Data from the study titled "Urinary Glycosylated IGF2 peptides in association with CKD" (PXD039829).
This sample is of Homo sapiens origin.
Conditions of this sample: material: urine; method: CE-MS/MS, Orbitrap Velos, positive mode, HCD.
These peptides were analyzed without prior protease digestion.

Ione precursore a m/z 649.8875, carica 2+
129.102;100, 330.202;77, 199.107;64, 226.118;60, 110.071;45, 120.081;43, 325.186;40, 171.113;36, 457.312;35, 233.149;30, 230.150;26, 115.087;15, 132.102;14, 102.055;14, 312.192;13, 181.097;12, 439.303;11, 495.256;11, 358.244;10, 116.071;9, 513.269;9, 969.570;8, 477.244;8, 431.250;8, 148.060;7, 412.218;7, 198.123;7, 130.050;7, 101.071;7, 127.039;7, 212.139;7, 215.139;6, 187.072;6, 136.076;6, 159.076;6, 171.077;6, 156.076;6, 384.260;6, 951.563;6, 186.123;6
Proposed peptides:
1) TKKVPQVSTPTL [near certain]
Mods: none | Formula: C58H103N15O18 | Calculated mass: 1297.7606 Da | Mass error: -0.1 ppm | Species: Homo sapiens | Stretches of unproven order: T1-K2, P5-S8
Fragment assignments:
101.071 → imm(Q)
132.102 → y1
212.139 → b2-18
215.139 → y2-18
230.150 → b2
233.149 → y2
312.192 → y3-18
325.186 → internal VPQ
330.202 → y3
358.244 → b3
412.218 → internal PQVS
431.250 → y4
439.303 → b4-18
457.312 → b4
513.269 → internal PQVST
951.563 → b9-18
969.570 → b9